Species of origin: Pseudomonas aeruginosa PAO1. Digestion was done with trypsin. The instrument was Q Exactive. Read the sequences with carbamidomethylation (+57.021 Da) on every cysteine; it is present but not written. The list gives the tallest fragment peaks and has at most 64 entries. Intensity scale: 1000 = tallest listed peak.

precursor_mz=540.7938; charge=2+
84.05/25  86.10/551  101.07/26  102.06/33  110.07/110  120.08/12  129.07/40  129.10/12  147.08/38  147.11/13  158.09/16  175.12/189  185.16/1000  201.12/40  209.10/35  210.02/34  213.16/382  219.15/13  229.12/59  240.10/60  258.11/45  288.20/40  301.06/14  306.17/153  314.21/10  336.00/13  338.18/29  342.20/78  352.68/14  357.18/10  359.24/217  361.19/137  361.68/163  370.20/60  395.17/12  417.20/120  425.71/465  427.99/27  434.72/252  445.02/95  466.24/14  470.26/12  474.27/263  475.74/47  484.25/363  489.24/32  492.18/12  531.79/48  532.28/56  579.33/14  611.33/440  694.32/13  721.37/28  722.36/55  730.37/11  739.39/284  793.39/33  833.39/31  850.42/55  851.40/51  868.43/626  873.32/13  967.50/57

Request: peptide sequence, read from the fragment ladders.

Taking the precursor at m/z 540.7938 with its charge of 2+, we get a neutral mass of 1079.573 Da.

y series, C-terminal end first, starting from the mass of water plus a proton (19.018):
y1 175.12: +156.10 = R
y2 288.20: +113.08 = L/I
y3 359.24: +71.04 = A
y4 474.27: +115.03 = D
y5 611.33: +137.06 = H
y6 739.39: +128.06 = Q
y7 868.43: +129.04 = E
y8 967.50: +99.07 = V
Beyond the last y ion, up to the whole peptide (MH+): 113.08 = L/I

b ions in order from the N-terminus, measured from a proton (1.007):
b2 213.16: +212.15 = a mass that would fit L/I + V
b3 342.20: +129.04 = E
b4 470.26: +128.06 = Q
b? 793.39: +323.13 = a mass that would fit H + W
Step from the last b ion to MH+ less water: 269.18 = a mass that would fit L/I + R

The spectrum matches LVEQHDALR, whose calculated mass is 1079.572 Da. These steps cannot tell L from I.

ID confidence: 0.99
Peak identities: y1 at 175.12; y2 at 288.20; y3 at 359.24; y4 at 474.27; y5 at 611.33; y5^2 at 306.17; y6 at 739.39; y6^2 at 370.20; y7 at 868.43; y7^2 at 434.72; y8 at 967.50; y8^2 at 484.25; b2 at 213.16; b3 at 342.20; b4 at 470.26; b7 at 793.39; y1-17 at 158.09; y6-18 at 721.37; y6-17 at 722.36; y6-18^2 at 361.19; y7-18 at 850.42; y7-17 at 851.40; y7-18^2 at 425.71; y8-17^2 at 475.74; a2 at 185.16; a3 at 314.21; precursor-18^2 at 531.79; precursor-17^2 at 532.28; VE-28 internal at 201.12; VE internal at 229.12; EQ-18 internal at 240.10; EQ internal at 258.11; VEQ internal at 357.18; EQH internal at 395.17; immonium E-18 at 84.05; immonium L/I at 86.10; immonium Q at 101.07; immonium E at 102.06; immonium H at 110.07